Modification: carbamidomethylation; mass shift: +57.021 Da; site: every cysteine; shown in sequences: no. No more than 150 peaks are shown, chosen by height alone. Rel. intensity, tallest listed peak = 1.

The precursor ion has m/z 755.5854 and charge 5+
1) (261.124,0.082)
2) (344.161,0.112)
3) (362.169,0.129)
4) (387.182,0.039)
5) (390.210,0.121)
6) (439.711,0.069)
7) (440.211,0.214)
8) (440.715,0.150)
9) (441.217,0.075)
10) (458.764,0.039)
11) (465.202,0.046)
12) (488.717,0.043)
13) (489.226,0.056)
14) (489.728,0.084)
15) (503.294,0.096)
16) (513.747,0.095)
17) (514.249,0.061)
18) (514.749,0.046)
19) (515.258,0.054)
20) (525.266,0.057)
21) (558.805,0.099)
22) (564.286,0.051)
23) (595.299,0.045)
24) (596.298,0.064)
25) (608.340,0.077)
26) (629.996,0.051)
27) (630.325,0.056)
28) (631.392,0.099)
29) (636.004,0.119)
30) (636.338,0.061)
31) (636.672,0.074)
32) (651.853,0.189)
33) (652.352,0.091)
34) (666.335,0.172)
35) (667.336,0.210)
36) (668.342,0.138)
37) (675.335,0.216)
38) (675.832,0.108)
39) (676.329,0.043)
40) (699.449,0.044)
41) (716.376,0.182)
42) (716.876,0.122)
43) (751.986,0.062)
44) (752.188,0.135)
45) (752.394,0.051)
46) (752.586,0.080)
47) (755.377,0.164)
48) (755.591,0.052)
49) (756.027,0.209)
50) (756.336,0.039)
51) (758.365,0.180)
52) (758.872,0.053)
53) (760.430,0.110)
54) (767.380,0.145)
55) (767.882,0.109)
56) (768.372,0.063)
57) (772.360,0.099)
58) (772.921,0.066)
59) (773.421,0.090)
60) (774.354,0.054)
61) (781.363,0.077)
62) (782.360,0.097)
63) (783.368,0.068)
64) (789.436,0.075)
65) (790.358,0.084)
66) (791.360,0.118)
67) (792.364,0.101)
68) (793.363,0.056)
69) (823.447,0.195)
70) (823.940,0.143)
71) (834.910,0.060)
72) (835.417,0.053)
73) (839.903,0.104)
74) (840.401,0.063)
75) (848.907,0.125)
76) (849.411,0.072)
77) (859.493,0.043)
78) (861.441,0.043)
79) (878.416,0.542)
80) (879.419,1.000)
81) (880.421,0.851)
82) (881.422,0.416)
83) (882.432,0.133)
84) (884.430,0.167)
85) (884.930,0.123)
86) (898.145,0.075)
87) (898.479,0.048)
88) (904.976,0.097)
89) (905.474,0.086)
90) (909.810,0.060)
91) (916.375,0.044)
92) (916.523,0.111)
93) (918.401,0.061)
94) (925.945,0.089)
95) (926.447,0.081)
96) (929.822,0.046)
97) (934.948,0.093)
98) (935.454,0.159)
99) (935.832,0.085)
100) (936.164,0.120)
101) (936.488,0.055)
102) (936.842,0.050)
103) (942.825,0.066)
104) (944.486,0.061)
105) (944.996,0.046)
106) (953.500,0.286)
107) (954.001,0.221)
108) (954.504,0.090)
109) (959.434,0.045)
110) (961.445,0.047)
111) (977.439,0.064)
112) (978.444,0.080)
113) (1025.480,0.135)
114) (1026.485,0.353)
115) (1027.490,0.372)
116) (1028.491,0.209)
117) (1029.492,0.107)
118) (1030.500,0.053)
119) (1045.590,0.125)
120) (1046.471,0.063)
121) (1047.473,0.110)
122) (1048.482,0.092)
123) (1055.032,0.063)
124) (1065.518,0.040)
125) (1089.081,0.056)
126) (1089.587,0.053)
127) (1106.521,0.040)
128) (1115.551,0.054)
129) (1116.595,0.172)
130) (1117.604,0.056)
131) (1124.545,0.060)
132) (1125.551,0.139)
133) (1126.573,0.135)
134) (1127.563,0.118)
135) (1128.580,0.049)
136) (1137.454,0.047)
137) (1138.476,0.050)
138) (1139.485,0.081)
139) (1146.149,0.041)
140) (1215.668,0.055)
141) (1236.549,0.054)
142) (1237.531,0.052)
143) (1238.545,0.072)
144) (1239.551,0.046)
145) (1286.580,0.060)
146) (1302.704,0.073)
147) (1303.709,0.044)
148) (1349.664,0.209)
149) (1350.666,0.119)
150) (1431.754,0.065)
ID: LPLTDRHNTWDPSYATPYTLESVAEGVEKLGASR, probability 99%
Monoisotopic mass: 3772.8697 Da
Source protein: Enoyl-CoA hydratase/isomerase domain-containing protein (LtaPh_3633800, A0A640KUU3)
Organism: Leishmania tarentolae
Neutral mass: 3772.891 Da
Stretches of unproven order: L1-D11, P12-S13, A24-E25, G31-R34
Assignments:
ion	m/z
y18++	953.500
y18++ M+1	954.001
b11++	675.335
b11	1349.664
y16++	823.447
y13++	651.853
y14++	716.376
b13-H2O++	758.365
b11-H2O++	666.335
y11	1116.595
b15++	884.430
b16++ M+1	935.454
b13++	767.380
p-NH3^5	752.188
int TPY	362.169
b14++	848.907
b15++ M+1	884.930
y14++ M+1	716.876
y4	390.210
y18+++	636.004
b11 M+1	1350.666
int TPY-H2O	344.161
y9	916.523
y7	760.430
b13++ M+1	767.882
b11++ M+1	675.832
b14-H2O++	839.903
y6	631.392
y11++	558.805
y17++	904.976
y5	503.294
b16++	934.948
y13++ M+1	652.352
y18++ M+2	954.504
y15++ M+1	773.421
b16-H2O++	925.945
y17++ M+1	905.474
b16-H2O++ M+1	926.447
y12++	608.340
y18+++ M+2	636.672
y13	1302.704
b14++ M+1	849.411
y15++	772.921
y14	1431.754
b14-H2O++ M+1	840.401
p-H2O^5	751.986
y18+++ M+1	636.338
y18-H2O++	944.486
y11 M+1	1117.604
y12	1215.668
b19++	1115.551
b13-H2O++ M+1	758.872
p-NH3^5 M+1	752.394
y18-H2O++ M+1	944.996
y13 M+1	1303.709
y8	859.493
b11++ M+2	676.329
b19-H2O++	1106.521
y9++	458.764
Probable second peptide in the scan: SPATTSSSAWCVFPDAAWYR [z=3] - y4 595.299, y6 781.363, b9 790.358, y7 878.416, y8 1025.480

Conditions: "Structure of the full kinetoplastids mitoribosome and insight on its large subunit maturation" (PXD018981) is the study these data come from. The study's record names Leishmania tarentolae and Trypanosoma cruzi cruzi. Digest: trypsin. Fragment spectra were generated by HCD and measured on Q Exactive.